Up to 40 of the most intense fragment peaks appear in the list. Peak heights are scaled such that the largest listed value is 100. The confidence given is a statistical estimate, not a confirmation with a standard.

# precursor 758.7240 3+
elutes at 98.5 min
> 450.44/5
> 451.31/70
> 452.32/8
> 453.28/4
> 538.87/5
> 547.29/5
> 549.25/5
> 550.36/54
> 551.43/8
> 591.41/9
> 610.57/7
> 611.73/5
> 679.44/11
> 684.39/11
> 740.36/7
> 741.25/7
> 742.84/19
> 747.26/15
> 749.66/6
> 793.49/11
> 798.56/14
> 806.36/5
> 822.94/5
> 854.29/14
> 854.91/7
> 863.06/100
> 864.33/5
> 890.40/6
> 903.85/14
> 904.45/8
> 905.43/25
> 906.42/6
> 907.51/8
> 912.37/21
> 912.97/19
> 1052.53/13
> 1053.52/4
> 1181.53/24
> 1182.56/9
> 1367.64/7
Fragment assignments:
y1	451.31
y1 isotope	452.32
y6(2+)	547.29
y2	550.36
y2 isotope	551.43
b7(2+)	591.41
y3	679.44
b8(2+)	684.39
y4	793.49
b10(2+)	798.56
b4	806.36
b11(2+)	863.06
y5-17	890.40
b5	905.43
b5 isotope	906.42
y5	907.51
b12(2+)	912.37
b6	1052.53
b6 isotope	1053.52
b7	1181.53
b7 isotope	1182.56
b8	1367.64
Proposed peptide: (+304.21)-NEEEVFEWNNEVK(+304.21) (0.99)
Mods: a TMTpro tag on the N-terminus and a TMTpro tag on K13 | Elemental formula: C89[13C]14H154N20[15N]4O33 | Calculated mass: 2273.1461 Da | Mass error: +1.8 ppm | Intensity explained: 74% | Cleavages seen: 9 of 12 | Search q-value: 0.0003 | Source protein: Alpha-aminoadipic semialdehyde dehydrogenase (Aldh7a1, Q64057) | Stretches of unproven order: N1-E4

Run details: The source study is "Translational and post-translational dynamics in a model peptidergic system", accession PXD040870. Taxon: Rattus norvegicus. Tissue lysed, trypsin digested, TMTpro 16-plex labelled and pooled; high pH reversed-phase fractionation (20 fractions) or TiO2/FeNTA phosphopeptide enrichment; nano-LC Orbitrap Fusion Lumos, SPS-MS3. Conditions of this sample: strain: Sprague Dawley; material: supraoptic nucleus (neuronal cell bodies); group: treatments mixed within TMT plex: control and 48 h water deprivation; fraction: 13. Proteolytic enzyme: trypsin. Mass spectrometer: Orbitrap Fusion Lumos. Fragmentation method: CID. MS2 resolution: low (0.5 m/z tolerance).